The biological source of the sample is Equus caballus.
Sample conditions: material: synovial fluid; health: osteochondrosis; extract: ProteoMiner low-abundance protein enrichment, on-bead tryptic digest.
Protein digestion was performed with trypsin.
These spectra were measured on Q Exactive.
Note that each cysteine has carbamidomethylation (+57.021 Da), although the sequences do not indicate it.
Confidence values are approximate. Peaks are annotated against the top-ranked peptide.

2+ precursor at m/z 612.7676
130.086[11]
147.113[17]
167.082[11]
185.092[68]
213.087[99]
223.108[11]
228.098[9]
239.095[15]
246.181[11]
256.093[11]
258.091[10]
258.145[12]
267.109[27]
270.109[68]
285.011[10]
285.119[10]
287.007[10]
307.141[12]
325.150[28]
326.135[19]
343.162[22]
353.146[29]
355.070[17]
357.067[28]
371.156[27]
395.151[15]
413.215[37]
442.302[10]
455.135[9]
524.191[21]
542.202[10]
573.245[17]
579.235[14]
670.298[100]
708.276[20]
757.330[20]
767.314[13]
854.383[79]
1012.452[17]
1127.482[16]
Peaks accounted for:
y1+: 147.113
y3+: 413.215
y4+: 573.245
y5+: 670.298
y6+: 757.330
y7+: 854.383
y9+: 1012.452
y10+: 1127.482
b2+: 213.087
b3+: 270.109
b4+: 371.156
y1-NH3+: 130.086
y2-H2O+: 258.145
b4-H2O+: 353.146
a2+: 185.092
a4+: 343.162
int. PC: 258.091
int. HE: 267.109
int. PCH: 395.151
int. PCHE: 524.191
int. PSPCH: 579.235
int. PSPCHE: 708.276
Peptide: PDGTPSPCHEK - almost certain, 99%
Theoretical neutral mass: 1223.5241 Da
Mass error: -2.8 ppm
Matched intensity: 75%
Bond coverage: 9 of 10
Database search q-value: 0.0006
Organism: Equus caballus
Precursor neutral mass: 1223.521 Da
Termini: one end was not made by the enzyme
Order not fixed by the main ion series: H9-E10